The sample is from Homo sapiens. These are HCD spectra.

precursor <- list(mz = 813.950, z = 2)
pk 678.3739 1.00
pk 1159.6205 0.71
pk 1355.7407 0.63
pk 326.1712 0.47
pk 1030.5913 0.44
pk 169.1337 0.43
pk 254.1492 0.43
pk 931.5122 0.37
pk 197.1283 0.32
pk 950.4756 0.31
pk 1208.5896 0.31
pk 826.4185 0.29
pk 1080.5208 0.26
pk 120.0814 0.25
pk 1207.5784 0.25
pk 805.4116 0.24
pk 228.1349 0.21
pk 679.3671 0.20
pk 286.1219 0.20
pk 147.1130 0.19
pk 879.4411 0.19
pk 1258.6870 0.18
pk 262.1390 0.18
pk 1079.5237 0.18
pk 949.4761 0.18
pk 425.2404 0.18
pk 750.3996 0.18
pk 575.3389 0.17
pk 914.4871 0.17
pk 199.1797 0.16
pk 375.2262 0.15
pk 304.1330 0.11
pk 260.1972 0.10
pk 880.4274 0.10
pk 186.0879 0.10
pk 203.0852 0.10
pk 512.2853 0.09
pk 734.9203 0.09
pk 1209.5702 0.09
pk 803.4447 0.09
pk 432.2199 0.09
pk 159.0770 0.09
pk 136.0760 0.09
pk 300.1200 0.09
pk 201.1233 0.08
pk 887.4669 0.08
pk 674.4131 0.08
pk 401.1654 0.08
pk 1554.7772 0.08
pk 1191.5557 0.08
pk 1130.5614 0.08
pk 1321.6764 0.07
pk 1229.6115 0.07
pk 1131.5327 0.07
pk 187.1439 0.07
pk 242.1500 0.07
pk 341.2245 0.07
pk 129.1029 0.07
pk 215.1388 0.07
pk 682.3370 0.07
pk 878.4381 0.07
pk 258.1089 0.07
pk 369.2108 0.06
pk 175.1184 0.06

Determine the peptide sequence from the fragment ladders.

In neutral form, the 2+ precursor at m/z 813.950 has a mass of 1625.885 Da.

y-ion series, C-terminus onward, starting at 19.018 (water plus a proton):
y1 147.1130: +128.0952 = K
y2 262.1390: +115.0260 = D
y3 375.2262: +113.0872 = L/I
y5 575.3389: +200.1127 = tentatively L/I + S, or T + V, order unknown
y6 674.4131: +99.0742 = V
y7 803.4447: +129.0316 = E
y8 931.5122: +128.0675 = Q
y9 1030.5913: +99.0791 = V
y10 1159.6205: +129.0292 = E
y11 1258.6870: +99.0665 = V
y12 1355.7407: +97.0537 = P
From the final y ion to the full peptide (MH+): 271.15 = residues not identified by this step

Series: b; read from: N-terminus; start: a proton (1.007):
b2 159.0770: +158.0697 = tentatively A + S, or G + T, order unknown
b4 369.2108: +210.1338 = tentatively L/I + P, order unknown

Given the precursor mass, the b ion at 159.0770 and the y ion at 1355.7407 break bonds that are 113.08 apart: L/I

From these steps alone: <158.0697>LPVEVQEV<200.1127>LDK. Any L could be I.

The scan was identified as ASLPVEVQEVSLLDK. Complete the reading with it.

158.0697: AS, 158.069 by calculation
200.1127: SL, 200.116 by calculation
The peptide's calculated mass is 1625.888 Da.

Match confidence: 0.99
Marked peaks: 129.1029 (y1-H2O), 147.1130 (y1), 159.0770 (b2), 169.1337 (int PV-CO), 197.1283 (int PV), 201.1233 (int SL), 228.1349 (int VQ), 254.1492 (b3-H2O), 258.1089 (int QE), 262.1390 (y2), 326.1712 (int PVE), 369.2108 (b4), 375.2262 (y3), 425.2404 (int PVEV), 575.3389 (y5), 674.4131 (y6), 678.3739 (y12^2+), 682.3370 (int PVEVQE), 734.9203 (y13^2+), 803.4447 (y7), 914.4871 (y8-NH3), 931.5122 (y8), 1030.5913 (y9), 1159.6205 (y10), 1258.6870 (y11), 1355.7407 (y12)